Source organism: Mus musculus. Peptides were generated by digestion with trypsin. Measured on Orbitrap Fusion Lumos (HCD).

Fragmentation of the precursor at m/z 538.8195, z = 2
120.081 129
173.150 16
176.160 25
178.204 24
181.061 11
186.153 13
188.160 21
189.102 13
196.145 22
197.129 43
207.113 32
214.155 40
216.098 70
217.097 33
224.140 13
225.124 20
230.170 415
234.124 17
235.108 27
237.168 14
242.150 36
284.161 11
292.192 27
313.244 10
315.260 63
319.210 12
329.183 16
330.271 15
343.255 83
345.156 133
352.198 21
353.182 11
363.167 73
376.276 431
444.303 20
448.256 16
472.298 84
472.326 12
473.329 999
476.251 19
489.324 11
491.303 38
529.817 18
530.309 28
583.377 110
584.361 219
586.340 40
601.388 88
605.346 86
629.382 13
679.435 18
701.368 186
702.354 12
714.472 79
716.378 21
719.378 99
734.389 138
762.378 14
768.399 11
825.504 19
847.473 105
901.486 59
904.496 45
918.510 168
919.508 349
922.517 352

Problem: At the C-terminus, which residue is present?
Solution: K, that is, lysine.

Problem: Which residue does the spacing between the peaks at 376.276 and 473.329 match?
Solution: With a residue mass of 97.053, proline (P) matches the gap of 97.053.

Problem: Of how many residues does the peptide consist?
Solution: 7 residues long.

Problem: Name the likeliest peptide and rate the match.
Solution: FSQIQPK(tmt)
Match probability: 98%
Alternatives: -

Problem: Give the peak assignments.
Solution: imm F 120.081 | a2 207.113 | internal-QI-CO 214.155 | internal-SQ 216.098 | b2-H2O 217.097 | whole tag 230.170 | b2 235.108 | internal-QI 242.150 | internal-SQI 329.183 | b3-H2O 345.156 | b3 363.167 | y1 376.276 | a4 448.256 | y2 473.329 | b4 476.251 | p-H2O++ 529.817 | p-NH3++ 530.309 | y3-H2O 583.377 | y3-NH3 584.361 | y3 601.388 | b6 701.368 | y4 714.472 | y5-NH3 825.504

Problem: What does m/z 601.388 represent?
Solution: mz=601.388; ion=y3; description=the last 3 residues (QPK), charge 1+